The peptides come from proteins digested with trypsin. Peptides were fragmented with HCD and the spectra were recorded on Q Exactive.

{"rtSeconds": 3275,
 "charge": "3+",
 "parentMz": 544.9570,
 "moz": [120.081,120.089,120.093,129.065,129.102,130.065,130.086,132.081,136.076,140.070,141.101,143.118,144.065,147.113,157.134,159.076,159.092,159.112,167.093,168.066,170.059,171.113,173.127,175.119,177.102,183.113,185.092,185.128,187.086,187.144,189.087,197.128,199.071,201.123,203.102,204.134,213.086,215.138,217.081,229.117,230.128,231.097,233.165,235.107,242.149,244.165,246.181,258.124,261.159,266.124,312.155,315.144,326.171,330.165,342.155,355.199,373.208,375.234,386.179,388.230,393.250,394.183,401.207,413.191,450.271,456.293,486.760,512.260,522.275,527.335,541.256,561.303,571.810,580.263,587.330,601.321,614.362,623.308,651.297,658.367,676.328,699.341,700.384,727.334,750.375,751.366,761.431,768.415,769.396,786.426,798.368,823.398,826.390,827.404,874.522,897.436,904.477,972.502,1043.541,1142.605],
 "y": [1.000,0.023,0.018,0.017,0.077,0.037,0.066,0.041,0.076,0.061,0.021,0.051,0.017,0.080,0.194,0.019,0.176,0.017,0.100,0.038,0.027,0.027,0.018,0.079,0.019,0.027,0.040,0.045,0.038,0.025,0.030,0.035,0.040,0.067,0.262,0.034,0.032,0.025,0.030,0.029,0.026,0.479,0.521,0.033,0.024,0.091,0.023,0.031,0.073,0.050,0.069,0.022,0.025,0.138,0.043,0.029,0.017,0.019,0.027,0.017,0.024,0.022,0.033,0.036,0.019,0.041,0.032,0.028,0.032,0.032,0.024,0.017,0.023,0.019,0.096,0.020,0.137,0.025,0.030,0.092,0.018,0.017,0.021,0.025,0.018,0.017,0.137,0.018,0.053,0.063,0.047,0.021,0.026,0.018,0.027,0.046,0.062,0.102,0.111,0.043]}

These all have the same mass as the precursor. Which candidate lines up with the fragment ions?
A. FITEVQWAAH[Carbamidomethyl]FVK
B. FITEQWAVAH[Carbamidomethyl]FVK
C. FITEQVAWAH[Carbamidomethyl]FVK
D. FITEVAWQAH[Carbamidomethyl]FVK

Answer D: FITEVAWQAH[Carbamidomethyl]FVK. Matched b and y ions by option: 11 for A, 9 for B, 9 for C and 14 for D.

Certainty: high, 90%
Assignments: 120.081 (imm F), 233.165 (a2+), 231.097 (int. TE), 203.102 (int. TE-CO), 159.092 (imm W), 330.165 (int. TEV), 1043.541 (y8+), 972.502 (y7+), 587.330 (y4+), 658.367 (y5+), 147.113 (y1+), 129.102 (y1-H2O+), 261.159 (b2+), 312.155 (int. TEV-H2O), 201.123 (int. EV-CO), 130.086 (y1-NH3+), 786.426 (y6+), 769.396 (y6-NH3+), 143.118 (int. VA-CO), 266.124 (int. AH[Carbamidomethyl]), 1142.605 (y9+), 342.155 (int. H[Carbamidomethyl]F), 413.191 (int. AH[Carbamidomethyl]F), 197.128 (y3++), 486.760 (y7++), 213.086 (int. TE-H2O), 522.275 (y8++), 258.124 (int. AW), 229.117 (int. EV), 512.260 (int. AH[Carbamidomethyl]FV), 171.113 (int. VA), 386.179 (int. AWQ), 230.128 (int. AW-CO), 215.138 (int. IT), 187.144 (int. IT-CO), 393.250 (y3+), 571.810 (y9++), 246.181 (y2+), 394.183 (int. QAH[Carbamidomethyl]), 315.144 (int. WQ), 580.263 (int. WQAH[Carbamidomethyl])